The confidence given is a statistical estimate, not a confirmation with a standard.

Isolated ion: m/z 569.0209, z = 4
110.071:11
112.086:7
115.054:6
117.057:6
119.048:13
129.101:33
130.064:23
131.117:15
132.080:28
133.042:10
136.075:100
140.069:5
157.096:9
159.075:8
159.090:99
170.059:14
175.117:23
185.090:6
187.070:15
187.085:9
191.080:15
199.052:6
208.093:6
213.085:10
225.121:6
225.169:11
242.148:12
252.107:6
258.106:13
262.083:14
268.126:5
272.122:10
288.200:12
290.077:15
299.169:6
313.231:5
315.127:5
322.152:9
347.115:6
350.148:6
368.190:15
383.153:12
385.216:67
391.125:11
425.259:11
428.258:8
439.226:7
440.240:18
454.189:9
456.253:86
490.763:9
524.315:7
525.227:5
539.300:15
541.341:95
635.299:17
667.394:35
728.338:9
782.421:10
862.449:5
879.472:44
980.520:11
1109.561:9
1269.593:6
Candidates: {"LQGVDAAYWC[Carbamidomethyl]ETPDKNHLR": "99%"}
Modified residues: carbamidomethylation on C10; Precursor mass error: -6.6 ppm; Intensity explained: 57%; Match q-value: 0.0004; Taxon: Streptomyces coelicolor; Order not shown by the fragments: L1-Q2, V4-Y8
Peak assignments:
ion	m/z
y1	175.117
y2	288.200
y3	425.259
y4	539.300
y5	667.394
y6	782.421
y7	879.472
y7^2	440.240
y8	980.520
y8^2	490.763
y9	1109.561
y10	1269.593
y10^2	635.299
y11^2	728.338
b2	242.148
b3	299.169
y7-NH3	862.449
b2-NH3	225.121
int GV-CO	129.101
int GV	157.096
int DA-CO	159.075
int PD-CO	185.090
int DA	187.070
int PD	213.085
int NH	252.107
int DAA	258.106
int C[Carbamidomethyl]E-CO	262.083
int GVD	272.122
int C[Carbamidomethyl]E	290.077
int YW-CO	322.152
int WC[Carbamidomethyl]	347.115
int YW	350.148
int C[Carbamidomethyl]ET	391.125
immonium H	110.071
immonium R-NH3	112.086
immonium C(cam)	133.042
immonium Y	136.075
immonium W	159.090

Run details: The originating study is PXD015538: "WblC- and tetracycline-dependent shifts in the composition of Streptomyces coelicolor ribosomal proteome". Species sampled: Streptomyces coelicolor A3(2). Experimental condition: strain: A3(2); material: 70S ribosome fraction; genotype: wblC deletion mutant; treatment: tetracycline; dose: 0.25 µg/ml; time: 2 h. Protease for the digest: trypsin. Acquisition: HCD on Q Exactive.